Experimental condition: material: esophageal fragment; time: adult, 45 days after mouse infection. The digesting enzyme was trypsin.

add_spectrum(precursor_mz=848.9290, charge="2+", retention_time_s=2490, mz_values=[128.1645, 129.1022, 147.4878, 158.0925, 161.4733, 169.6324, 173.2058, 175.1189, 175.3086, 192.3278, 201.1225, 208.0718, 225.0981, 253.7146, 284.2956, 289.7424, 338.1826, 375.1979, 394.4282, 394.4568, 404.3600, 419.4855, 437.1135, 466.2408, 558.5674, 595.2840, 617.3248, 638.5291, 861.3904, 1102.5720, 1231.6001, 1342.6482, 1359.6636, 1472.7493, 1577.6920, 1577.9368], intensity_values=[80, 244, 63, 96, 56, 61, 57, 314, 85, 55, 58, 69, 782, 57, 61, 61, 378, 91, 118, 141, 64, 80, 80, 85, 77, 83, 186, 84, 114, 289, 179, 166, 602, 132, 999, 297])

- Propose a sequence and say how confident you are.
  {"SHIQELKEDLEAER": "99%"}

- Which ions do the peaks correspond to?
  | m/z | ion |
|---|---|
| 225.0981 | b2 |
| 1359.6636 | y11 |
| 338.1826 | b3 |
| 175.1189 | y1 |
| 1102.5720 | y9 |
| 617.3248 | y5 |
| 1342.6482 | y11-NH3 |
| 1472.7493 | y12 |
| 861.3904 | y7 |
| 158.0925 | y1-NH3 |
| 375.1979 | y3 |
| 466.2408 | b4 |
| 595.2840 | b5 |

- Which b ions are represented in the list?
  b2, b3, b4 and b5.

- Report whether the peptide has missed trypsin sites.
  1, C-terminal to K7.